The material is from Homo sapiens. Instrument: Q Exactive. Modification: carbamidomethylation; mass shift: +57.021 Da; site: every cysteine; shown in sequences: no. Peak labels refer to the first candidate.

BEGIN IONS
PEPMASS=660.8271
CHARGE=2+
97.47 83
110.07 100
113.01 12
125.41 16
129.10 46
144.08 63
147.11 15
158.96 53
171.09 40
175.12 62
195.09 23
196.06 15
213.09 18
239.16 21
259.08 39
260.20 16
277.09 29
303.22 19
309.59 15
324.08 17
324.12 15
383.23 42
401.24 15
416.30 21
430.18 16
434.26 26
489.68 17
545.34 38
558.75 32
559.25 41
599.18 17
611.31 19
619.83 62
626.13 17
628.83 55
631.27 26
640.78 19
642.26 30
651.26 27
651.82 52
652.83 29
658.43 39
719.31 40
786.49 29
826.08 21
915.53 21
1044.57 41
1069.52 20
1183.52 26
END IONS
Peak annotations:
175.12,y1 +R
303.22,y2 +K
416.30,y3 +I
545.34,y4 +E
658.43,y5 +I
786.49,y6 +Q
915.53,y7 +E
1044.57,y8 +E
277.09,b2 +EM(ox)
213.09,b2-CH4SO
259.08,b2-H2O
628.83,precursor-CH4SO 2+
651.82,precursor-H2O 2+
Interpretation: EM(ox)EEQIEIKR
Certainty: confident, 99%
Modified residues: oxidation on M2; Precursor error: +0.4 ppm; Explained intensity: 30%; Bonds covered: 8 of 9; Protein: EVI5-like protein (EVI5L, Q96CN4); Position in protein: 374-383; Stretches of unproven order: E1-M2